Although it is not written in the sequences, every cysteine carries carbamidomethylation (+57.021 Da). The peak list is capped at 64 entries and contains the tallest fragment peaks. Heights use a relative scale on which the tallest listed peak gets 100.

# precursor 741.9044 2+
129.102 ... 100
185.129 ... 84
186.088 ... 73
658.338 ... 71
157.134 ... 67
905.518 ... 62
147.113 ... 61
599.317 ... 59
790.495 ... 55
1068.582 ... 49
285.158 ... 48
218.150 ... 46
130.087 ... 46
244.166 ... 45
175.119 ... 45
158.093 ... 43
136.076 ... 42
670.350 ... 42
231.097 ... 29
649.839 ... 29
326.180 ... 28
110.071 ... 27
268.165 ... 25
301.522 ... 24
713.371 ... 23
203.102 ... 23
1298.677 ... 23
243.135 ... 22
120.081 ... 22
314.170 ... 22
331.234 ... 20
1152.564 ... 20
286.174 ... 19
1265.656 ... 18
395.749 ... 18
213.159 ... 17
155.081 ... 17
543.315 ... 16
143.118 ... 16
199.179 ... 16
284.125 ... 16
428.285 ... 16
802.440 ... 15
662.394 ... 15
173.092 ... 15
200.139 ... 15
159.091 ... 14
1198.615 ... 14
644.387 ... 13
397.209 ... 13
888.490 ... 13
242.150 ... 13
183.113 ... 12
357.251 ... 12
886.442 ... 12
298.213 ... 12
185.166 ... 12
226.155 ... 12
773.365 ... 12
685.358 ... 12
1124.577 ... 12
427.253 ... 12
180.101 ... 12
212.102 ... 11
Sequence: LATEYN(deam)GRFVLAK
How sure: 99%
Could also be: nothing close
Formula: C68H107N17O20
Error: +4.3 ppm
Intensity explained: 57%
Neutral mass: 1481.794 Da
Residues whose order the peaks leave open: G7-V10
Assignments:
- y1, 147.113
- y2, 218.150
- y3, 331.234
- y7, 790.495
- y7++, 395.749
- y8, 905.518
- y9, 1068.582
- y10++, 599.317
- y11, 1298.677
- y11++, 649.839
- y12++, 685.358
- b2, 185.129
- b3, 286.174
- b10, 1152.564
- b11, 1265.656
- y1-H2O, 129.102
- y1-NH3, 130.087
- y2-H2O, 200.139
- y8-NH3, 888.490
- b3-H2O, 268.165
- b4-H2O, 397.209
- a2, 157.134
- a10, 1124.577
- internal-AT-H2O, 155.081
- internal-AT, 173.092
- internal-VL-CO, 185.166
- internal-TE-CO, 203.102
- internal-VL, 213.159
- internal-TE, 231.097
- imm. F, 120.081
- imm. Y, 136.076

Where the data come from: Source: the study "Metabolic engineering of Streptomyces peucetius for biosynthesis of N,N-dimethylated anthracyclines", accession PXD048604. Species: Streptomyces peucetius subsp. caesius. The proteins had been digested by trypsin. The instrument in this experiment was Q Exactive HF; ions were fragmented by HCD.